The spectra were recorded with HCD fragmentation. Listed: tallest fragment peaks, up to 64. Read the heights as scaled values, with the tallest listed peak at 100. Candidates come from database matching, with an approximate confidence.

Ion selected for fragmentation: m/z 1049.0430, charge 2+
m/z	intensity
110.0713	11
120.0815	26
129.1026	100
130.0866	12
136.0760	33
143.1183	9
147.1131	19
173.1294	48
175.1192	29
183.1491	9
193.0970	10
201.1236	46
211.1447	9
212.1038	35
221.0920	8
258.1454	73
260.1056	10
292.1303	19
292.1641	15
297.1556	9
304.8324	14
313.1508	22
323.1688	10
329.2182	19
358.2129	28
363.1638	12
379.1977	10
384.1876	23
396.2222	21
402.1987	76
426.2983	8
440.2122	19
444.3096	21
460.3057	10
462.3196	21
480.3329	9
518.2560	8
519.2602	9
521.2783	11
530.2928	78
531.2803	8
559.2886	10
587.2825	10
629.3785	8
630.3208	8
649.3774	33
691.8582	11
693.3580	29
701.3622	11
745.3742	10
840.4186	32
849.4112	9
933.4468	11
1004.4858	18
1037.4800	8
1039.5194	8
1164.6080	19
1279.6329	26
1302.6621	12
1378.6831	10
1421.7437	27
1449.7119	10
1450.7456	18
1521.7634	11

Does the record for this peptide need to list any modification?
No modifications to list.

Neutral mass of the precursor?
2096.071 Da, which is the difference m/z − 1.00728 multiplied by 2.

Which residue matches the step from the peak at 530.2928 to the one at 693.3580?
They sit 163.0652 apart, and that matches tyrosine (Y) (residue mass 163.0633).

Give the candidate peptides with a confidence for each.
SLGVGYAAVDNPIFYKPNTA (highly likely, 90%)

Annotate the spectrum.
ion	m/z
y4	402.20
y5	530.29
y6	693.36
y7	840.42
y10	1164.61
y11	1279.63
b2	201.12
b3	258.15
y4-H2O	384.19
b5-H2O	396.22
b6-H2O	559.29
b7-H2O	630.32
b8-H2O	701.36
a2	173.13
internal PI-CO	183.15
internal GY-CO	193.10
internal PI	211.14
internal NP	212.10
internal GY	221.09
internal GYA	292.13
internal YK	292.16
internal PNT	313.15
internal PIF	358.21
internal GYAA	363.16
internal DNPI	440.21
internal PIFY	521.28
imm. F	120.08
imm. Y	136.08

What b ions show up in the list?
b2 and b3.

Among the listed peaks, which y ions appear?
y4, y5, y6, y7, y10 and y11.

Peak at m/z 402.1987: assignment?
m/z 402.1987 is y4: the last 4 residues (PNTA), charge 1+.

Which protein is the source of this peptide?
NAD(P) transhydrogenase, mitochondrial (NNT, Q13423), residues 1044 to 1063.